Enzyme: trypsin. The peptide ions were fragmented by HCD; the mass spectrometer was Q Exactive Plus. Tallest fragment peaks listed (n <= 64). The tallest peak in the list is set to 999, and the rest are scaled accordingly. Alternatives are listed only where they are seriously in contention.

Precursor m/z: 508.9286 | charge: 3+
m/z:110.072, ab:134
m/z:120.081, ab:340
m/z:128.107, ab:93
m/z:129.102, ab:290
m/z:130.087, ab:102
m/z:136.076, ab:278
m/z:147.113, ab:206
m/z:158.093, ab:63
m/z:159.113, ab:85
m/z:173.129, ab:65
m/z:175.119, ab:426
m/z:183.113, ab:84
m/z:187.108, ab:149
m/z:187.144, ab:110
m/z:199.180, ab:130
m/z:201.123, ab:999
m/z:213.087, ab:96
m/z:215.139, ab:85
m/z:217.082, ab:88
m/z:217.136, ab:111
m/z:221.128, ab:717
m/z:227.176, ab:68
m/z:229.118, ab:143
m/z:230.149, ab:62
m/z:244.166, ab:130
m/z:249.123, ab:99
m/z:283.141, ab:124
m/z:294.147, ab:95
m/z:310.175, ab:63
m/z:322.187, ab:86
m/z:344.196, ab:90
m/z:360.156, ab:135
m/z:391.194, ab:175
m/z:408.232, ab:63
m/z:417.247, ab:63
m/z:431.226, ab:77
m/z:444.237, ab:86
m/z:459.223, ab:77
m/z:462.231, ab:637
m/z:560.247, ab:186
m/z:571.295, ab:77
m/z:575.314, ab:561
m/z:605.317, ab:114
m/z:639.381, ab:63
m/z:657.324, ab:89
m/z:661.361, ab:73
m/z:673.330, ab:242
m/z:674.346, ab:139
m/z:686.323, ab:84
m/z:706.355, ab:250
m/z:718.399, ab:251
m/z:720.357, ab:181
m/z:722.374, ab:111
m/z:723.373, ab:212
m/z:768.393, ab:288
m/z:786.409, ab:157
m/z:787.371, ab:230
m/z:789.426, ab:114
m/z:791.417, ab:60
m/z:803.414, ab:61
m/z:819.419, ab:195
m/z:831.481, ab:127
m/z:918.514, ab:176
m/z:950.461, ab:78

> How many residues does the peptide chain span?
Its length is 13 residues.

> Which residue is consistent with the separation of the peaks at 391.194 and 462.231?
The two peaks differ by 71.037; this matches alanine (A), residue mass 71.037.

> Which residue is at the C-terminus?
R = arginine.

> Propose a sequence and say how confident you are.
TDKVFEVMLATDR
Confidence: near certain, 99%
Competing matches: none in contention

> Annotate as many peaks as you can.
F immonium 120.081
y1-NH3 158.093
y1 175.119
b2 217.082
internal-EVM 360.156
y3 391.194
y8-NH3 2+ 459.223
y4 462.231
y5 575.314
y6 706.355
b6 720.357
b7 819.419
b8 950.461

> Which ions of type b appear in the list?
b2, b6, b7 and b8.